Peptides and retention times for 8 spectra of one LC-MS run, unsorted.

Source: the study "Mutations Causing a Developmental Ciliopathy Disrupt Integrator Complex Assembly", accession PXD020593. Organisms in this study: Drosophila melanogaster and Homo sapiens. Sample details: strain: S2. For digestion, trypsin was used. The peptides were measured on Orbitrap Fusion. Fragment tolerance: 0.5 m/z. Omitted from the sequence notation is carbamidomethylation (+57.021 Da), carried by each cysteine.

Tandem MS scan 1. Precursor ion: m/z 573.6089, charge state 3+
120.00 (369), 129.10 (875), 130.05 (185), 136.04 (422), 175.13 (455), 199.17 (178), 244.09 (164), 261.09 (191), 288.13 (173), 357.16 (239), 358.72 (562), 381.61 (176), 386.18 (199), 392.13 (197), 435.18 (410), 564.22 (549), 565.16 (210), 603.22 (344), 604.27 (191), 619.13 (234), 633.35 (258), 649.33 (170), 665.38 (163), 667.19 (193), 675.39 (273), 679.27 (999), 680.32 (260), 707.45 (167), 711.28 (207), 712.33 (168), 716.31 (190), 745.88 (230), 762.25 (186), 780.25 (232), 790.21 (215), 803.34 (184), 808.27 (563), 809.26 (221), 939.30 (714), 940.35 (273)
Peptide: IKDYLM[Oxidation]MEDEFIR (strong)
Fragment annotation:
120.00 immonium F
136.04 immonium Y
175.13 y1
261.09 b4^2
288.13 y2
357.16 b3
381.61 b6-H2O^2
435.18 y3
564.22 y4
565.16 y4 isotope
633.35 b5
679.27 y5
680.32 y5 isotope
707.45 b11-H2O^2
716.31 b11^2
780.25 b6
803.34 y12^2
808.27 y6
809.26 y6 isotope
939.30 y7
940.35 y7 isotope
Retention time: 25.5 min

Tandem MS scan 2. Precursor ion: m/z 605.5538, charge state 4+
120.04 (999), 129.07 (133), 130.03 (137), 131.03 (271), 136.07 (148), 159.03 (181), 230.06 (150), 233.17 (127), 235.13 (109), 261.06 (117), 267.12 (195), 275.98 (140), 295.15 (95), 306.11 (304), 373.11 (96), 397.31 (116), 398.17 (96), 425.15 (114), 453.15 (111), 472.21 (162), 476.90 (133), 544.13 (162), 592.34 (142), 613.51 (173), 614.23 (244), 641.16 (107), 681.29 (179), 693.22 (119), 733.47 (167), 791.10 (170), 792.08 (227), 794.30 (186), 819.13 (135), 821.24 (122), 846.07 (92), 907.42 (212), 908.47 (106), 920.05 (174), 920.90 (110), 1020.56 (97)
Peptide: SAFFQPCDGEM[Oxidation]IILLHFHLK (very strong)
Fragment annotation:
120.04 immonium F
129.07 y1-H2O
130.03 y1-NH3
131.03 a2
159.03 b2
306.11 b3
397.31 y3
425.15 a4
453.15 b4
544.13 y4
641.16 y10^2
681.29 y5
794.30 y6
821.24 b7-NH3
907.42 y7
908.47 y7 isotope
920.05 y15^2
1020.56 y8
Retention time: 30.8 min

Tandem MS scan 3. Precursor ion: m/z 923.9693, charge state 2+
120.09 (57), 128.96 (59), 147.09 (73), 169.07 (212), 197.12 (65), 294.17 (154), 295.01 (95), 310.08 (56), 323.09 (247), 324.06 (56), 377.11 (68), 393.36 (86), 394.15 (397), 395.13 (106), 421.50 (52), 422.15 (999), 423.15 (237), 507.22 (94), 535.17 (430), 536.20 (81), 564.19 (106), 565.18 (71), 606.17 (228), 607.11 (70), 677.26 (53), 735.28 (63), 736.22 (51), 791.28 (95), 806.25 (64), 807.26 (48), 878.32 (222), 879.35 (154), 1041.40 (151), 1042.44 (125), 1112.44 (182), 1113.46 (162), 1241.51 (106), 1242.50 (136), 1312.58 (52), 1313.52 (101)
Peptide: [Gln->pyro-Glu]-QNPVLAEAYSNLGNVFK (very strong)
Fragment annotation:
120.09 immonium F
128.96 y1-H2O
147.09 y1
294.17 y2
323.09 b3
394.15 a4
422.15 b4
423.15 b4 isotope
507.22 y4
535.17 b5
536.20 b5 isotope
564.19 y5
606.17 b6
607.11 b6 isotope
677.26 y6
735.28 b7
791.28 y7
806.25 b8
878.32 y8
879.35 y8 isotope
1041.40 y9
1042.44 y9 isotope
1112.44 y10
1113.46 y10 isotope
1241.51 y11
Retention time: 39.3 min

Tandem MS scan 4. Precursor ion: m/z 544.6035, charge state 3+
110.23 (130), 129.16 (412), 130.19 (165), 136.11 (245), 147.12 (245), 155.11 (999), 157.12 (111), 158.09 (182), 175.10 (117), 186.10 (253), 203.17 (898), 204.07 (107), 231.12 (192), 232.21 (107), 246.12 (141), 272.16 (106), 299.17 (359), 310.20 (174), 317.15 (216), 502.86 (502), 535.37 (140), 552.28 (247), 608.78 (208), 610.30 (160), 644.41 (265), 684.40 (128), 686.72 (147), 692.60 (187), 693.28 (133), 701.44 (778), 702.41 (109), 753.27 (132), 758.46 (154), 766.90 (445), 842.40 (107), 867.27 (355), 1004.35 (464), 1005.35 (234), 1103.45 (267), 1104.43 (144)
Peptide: VMNAIVHNNNNTYK (very strong)
Fragment annotation:
110.23 immonium H
129.16 y1-H2O
136.11 immonium Y
147.12 y1
203.17 a2
231.12 b2
310.20 y2
317.15 a3
502.86 y8^2
552.28 y9^2
608.78 y10^2
610.30 b6-H2O
644.41 y11^2
701.44 y12^2
753.27 y6
766.90 y13^2
867.27 y7
1004.35 y8
1005.35 y8 isotope
1103.45 y9
1104.43 y9 isotope
Retention time: 12.3 min

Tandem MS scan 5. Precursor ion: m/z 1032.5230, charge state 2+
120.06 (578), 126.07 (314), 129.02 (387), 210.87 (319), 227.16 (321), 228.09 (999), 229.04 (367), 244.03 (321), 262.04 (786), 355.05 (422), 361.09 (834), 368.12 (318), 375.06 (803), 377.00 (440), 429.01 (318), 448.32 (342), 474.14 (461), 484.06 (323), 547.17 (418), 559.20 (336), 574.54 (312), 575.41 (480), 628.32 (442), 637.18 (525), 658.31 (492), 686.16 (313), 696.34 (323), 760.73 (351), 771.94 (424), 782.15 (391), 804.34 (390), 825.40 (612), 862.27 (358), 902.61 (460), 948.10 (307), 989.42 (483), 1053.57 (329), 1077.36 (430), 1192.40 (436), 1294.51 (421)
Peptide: LNFVLALTDCIQEVADSR (very strong)
Fragment annotation:
120.06 immonium F
228.09 b2
262.04 y2
375.06 b3
377.00 y3
474.14 b4
547.17 y5
658.31 b6
804.34 y7
1077.36 y9
1192.40 y10
Retention time: 39.9 min

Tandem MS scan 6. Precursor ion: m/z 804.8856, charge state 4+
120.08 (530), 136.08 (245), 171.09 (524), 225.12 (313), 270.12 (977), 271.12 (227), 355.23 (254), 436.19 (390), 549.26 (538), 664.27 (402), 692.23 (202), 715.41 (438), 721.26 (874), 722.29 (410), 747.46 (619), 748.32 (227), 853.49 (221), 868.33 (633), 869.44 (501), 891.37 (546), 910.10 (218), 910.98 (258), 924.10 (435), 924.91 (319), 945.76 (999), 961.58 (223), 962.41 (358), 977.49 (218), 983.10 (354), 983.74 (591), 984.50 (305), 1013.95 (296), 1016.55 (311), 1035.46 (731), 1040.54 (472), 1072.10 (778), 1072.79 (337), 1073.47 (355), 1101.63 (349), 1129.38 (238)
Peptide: IGVLYFDEHPEAAHSGPPGLGGM[Oxidation]FGDIFNR (very strong)
Fragment annotation:
120.08 immonium F
136.08 immonium Y
171.09 b2
270.12 b3
355.23 a4
436.19 y3
549.26 y4
664.27 y5
721.26 y6
722.29 y6 isotope
747.46 y14^2
853.49 b16-H2O^2
868.33 y7
891.37 y25^3
910.98 b17^2
945.76 y26^3
983.10 y27^3
1035.46 y29^3 or b20-H2O^2
1072.10 y21^2
1073.47 b21^2
1101.63 b22^2
1129.38 y10
Retention time: 30.5 min

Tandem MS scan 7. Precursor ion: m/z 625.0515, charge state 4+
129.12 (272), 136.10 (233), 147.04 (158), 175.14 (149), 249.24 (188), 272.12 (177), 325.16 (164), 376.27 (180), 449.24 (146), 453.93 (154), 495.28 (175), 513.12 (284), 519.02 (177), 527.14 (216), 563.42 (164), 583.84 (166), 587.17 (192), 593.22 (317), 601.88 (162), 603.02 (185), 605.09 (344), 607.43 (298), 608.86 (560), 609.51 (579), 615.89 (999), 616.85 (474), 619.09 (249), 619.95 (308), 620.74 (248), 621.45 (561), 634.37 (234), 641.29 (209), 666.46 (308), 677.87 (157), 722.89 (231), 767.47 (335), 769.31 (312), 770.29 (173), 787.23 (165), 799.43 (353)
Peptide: [Gln->pyro-Glu]-QAHM[Oxidation]M[Oxidation]SSHQLTPVQHQQLQPR (very strong)
Fragment annotation:
175.14 y1
272.12 y2
495.28 y4-H2O
513.12 y4
527.14 b9^2
583.84 b10^2
615.89 y10^2
634.37 b11^2
641.29 y5
666.46 y11^2
677.87 y17^3
722.89 y12^2
769.31 y6
770.29 y6 isotope
787.23 y13^2 or b14-H2O^2
Retention time: 12.4 min

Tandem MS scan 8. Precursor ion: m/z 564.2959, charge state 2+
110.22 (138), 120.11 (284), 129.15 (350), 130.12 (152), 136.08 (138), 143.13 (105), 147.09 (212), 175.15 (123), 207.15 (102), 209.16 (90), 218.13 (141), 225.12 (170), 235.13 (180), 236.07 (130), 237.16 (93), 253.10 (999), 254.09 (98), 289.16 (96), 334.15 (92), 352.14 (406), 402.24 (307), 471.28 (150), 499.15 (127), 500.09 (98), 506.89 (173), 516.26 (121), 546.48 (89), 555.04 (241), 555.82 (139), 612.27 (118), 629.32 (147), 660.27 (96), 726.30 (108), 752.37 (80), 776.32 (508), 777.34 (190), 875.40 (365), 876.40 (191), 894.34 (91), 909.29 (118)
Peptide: DHVFLNPSAK (very strong)
Fragment annotation:
120.11 immonium F
129.15 y1-H2O
147.09 y1
218.13 y2
225.12 a2
235.13 b2-H2O
253.10 b2
334.15 b3-H2O
352.14 b3
402.24 y4
471.28 a4
499.15 b4
506.89 y9^2
516.26 y5
612.27 b5
629.32 y6
726.30 b6
776.32 y7
777.34 y7 isotope
875.40 y8
876.40 y8 isotope
Retention time: 15.2 min